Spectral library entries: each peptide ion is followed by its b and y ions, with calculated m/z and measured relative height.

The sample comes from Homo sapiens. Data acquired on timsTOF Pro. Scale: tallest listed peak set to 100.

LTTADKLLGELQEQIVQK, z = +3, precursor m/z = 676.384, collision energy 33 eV
374.240	33	y3
502.251	56	b5
586.320	44	y10(2+)
615.382	9	y5
630.346	66	b6
743.430	72	b7
744.425	74	y6
856.514	60	b8
872.484	34	y7
907.007	67	y16(2+)
913.535	100	b9
957.531	90	y17(2+)
1042.578	71	b10
1114.610	62	y9
1171.632	36	y10
1284.716	48	y11

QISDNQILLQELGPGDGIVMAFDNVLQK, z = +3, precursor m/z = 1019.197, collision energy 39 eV
388.255	61	y3
533.273	100	y9(2+)
601.367	25	y5
686.310	32	b6
716.394	37	y6
799.394	36	b7
802.411	54	y15(2+)
863.462	7	y7
887.464	13	y17(2+)
912.479	22	b8
934.499	40	y8
951.985	37	y18(2+)
1016.014	39	y19(2+)
1025.563	41	b9
1065.540	31	y9
1153.621	42	b10
1164.608	22	y10
1185.641	89	y22(2+)
1282.664	37	b11

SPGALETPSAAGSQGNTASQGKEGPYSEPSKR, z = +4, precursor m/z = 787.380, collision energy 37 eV
242.114	35	b3
482.248	43	y8(2+)
555.277	49	b6
639.328	30	y11(2+)
656.325	61	b7
667.839	100	y12(2+)
703.373	39	y6
861.426	54	y16(2+)
911.447	50	b10
946.958	54	y18(2+)
963.489	46	y8
982.484	56	b11
1010.988	56	y19(2+)
1039.505	17	b12
1054.504	38	y20(2+)
1083.015	34	y21(2+)
1126.537	22	b13
1149.553	29	y10
1277.648	63	y11

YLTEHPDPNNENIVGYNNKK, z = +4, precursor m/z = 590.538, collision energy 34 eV
477.222	58	b8(2+)
644.304	32	b5
655.786	100	b11(2+)
666.357	60	y5
723.378	40	y6
822.447	54	y7
953.436	23	b8

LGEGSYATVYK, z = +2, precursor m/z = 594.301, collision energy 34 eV
300.155	40	b3
310.176	40	y2
409.245	22	y3
510.292	63	y4
581.329	38	y5
744.393	54	y6
831.425	39	y7
888.446	100	y8
1017.489	42	y9
1074.510	58	y10

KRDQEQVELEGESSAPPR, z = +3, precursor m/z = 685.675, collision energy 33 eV
369.224	66	y3
527.294	81	y5
528.289	79	b4
563.796	22	b9(2+)
628.318	68	b10(2+)
721.350	62	b12(2+)
743.368	100	y7
785.390	60	b6
800.390	43	y8
929.432	57	y9
1171.559	23	y11

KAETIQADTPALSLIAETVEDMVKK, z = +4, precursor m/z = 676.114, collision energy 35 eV
275.208	21	y2
329.182	40	b3
505.317	31	y4
528.272	44	b10(2+)
543.314	40	b5
671.372	36	b6
731.895	82	y13(2+)
749.386	28	y6
788.437	100	y14(2+)
848.455	59	y7
857.436	36	b8
872.482	37	y16(2+)
949.502	12	y8
958.484	43	b9
1149.582	97	y10
1262.666	26	y11
1462.782	32	y13

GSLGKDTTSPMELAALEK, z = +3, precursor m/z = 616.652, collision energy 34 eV
389.239	85	y3
460.277	58	y4
472.738	100	b10(2+)
501.270	64	y9(2+)
531.314	63	y5
544.786	47	y10(2+)
644.398	55	y6
659.321	95	b13(2+)
659.336	56	b7
760.384	66	b8
773.440	60	y7
786.901	50	b16(2+)
795.906	36	y15(2+)
847.416	78	b9
904.481	39	y8
1001.534	37	y9
1204.551	41	b12
1405.688	37	y13

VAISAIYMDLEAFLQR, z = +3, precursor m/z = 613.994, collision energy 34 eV
303.178	77	y2
371.229	53	b4
416.262	21	y3
442.266	13	b5
555.350	53	b6
563.330	64	y4
634.367	100	y5
718.413	58	b7
763.410	54	y6
835.435	33	y14(2+)
849.454	20	b8
876.494	38	y7
964.481	53	b9
991.521	49	y8
1122.561	38	y9
1556.778	5	y13

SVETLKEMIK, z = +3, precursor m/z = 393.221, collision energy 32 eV
391.237	100	y3
394.213	6	b7(2+)
520.280	23	y4
648.375	97	y5
761.459	37	y6
787.420	50	b7
991.549	22	y8

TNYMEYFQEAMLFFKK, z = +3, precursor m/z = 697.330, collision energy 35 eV
275.208	34	y2
379.161	47	b3
422.276	66	y3
569.345	77	y4
571.307	56	y9(2+)
639.244	58	b5
644.842	53	y10(2+)
682.429	56	y5
802.308	53	b6
813.469	61	y6
884.506	48	y7
937.946	83	y14(2+)
1013.549	100	y8
1141.607	25	y9